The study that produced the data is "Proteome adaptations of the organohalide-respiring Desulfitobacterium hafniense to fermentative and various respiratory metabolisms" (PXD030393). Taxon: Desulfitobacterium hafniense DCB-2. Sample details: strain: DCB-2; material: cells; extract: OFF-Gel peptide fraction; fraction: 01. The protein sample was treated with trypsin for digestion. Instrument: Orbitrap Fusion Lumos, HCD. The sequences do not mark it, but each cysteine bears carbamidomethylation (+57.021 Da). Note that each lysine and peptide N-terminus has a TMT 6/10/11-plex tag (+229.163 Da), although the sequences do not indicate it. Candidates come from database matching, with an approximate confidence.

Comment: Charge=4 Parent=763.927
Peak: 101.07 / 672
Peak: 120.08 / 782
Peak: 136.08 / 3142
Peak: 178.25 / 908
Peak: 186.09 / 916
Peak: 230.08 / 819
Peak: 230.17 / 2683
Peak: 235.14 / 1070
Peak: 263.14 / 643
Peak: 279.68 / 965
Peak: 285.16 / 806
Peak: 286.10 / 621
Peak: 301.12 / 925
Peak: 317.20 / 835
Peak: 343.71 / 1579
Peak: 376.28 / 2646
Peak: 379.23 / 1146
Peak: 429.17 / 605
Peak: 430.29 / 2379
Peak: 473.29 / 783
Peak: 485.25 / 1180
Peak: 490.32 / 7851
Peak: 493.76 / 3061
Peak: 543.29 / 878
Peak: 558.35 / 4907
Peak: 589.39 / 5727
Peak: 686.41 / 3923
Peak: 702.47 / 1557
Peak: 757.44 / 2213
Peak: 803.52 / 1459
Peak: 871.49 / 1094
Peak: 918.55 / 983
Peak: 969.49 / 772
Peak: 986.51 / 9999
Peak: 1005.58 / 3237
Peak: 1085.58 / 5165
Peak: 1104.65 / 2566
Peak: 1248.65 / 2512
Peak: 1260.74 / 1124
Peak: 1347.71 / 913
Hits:
1. SLQQANDVYVFGLQGVVSDTLVNK [99%]
Chemical formula: C131[13C]8H224N32[15N]2O42; Monoisotopic mass: 3051.6646 Da; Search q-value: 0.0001; From protein: Ig domain protein group 2 domain protein (Dhaf_4476, B8FWI0); Residues: 543-566
Peak labels: 101.07 = immonium Q | 120.08 = immonium F | 136.08 = immonium Y | 186.09 = internal AN | 230.08 = internal ND | 230.17 = whole tag | 235.14 = internal VY-CO | 263.14 = internal VY | 285.16 = internal QGV | 301.12 = internal AND | 317.20 = b1 | 376.28 = y1 | 429.17 = internal QAND | 430.29 = b2 | 473.29 = y2-NH3 | 490.32 = y2 | 558.35 = b3 | 589.39 = y3 | 686.41 = b4 | 702.47 = y4 | 757.44 = b5 | 803.52 = y5 | 871.49 = b6 | 918.55 = y6 | 969.49 = b7-NH3 | 986.51 = b7 | 1005.58 = y7 | 1085.58 = b8 | 1104.65 = y8 | 1248.65 = b9 | 1260.74 = y10 | 1347.71 = b10